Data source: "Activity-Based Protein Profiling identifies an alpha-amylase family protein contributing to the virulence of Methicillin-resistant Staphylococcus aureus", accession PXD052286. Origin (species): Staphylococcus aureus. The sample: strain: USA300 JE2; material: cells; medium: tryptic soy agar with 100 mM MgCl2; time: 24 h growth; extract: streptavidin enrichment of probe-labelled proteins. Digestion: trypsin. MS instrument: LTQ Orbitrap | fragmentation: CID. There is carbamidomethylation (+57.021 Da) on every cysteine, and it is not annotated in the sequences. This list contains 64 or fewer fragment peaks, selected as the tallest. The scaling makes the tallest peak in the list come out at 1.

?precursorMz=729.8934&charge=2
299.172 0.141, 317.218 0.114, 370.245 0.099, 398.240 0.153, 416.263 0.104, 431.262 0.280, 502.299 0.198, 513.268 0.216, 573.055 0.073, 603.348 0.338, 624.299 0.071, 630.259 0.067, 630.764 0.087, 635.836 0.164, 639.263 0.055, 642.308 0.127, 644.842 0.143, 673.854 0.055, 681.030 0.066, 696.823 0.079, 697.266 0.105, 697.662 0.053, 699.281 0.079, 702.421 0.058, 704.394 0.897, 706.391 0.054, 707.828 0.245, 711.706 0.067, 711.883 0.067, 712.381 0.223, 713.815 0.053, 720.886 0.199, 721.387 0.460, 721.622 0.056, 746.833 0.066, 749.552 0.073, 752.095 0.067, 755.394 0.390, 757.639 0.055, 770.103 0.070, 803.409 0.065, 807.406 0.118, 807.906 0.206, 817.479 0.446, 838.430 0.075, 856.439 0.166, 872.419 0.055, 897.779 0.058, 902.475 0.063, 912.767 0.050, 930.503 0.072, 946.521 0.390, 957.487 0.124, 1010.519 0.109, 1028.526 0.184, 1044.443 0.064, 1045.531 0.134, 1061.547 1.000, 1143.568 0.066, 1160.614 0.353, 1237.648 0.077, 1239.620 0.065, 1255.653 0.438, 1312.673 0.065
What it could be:
#1 LGQVDEITTANIGK [99%]
Calculated mass: 1457.7726 Da
Precursor mass error: -0.2 ppm
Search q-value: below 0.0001
Observed mass: 1457.772 Da
Residues whose order the peaks leave open: L1-G2
Peak assignments: 317.218 = y3 | 431.262 = y4 | 502.299 = y5 | 603.348 = y6 | 704.394 = y7 | 817.479 = y8 | 946.521 = y9 | 1061.547 = y10 | 1160.614 = y11 | 644.842 = y12²⁺ | 299.172 = b3 | 398.240 = b4 | 513.268 = b5 | 642.308 = b6 | 755.394 = b7 | 856.439 = b8 | 957.487 = b9 | 1028.526 = b10 | 1255.653 = b12 | 1312.673 = b13 | 635.836 = y12-H2O²⁺ | 624.299 = b6-H2O | 838.430 = b8-H2O | 1010.519 = b10-H2O | 1237.648 = b12-H2O | 370.245 = a4 | 720.886 = prec-H2O²⁺ | 721.387 = prec-NH3²⁺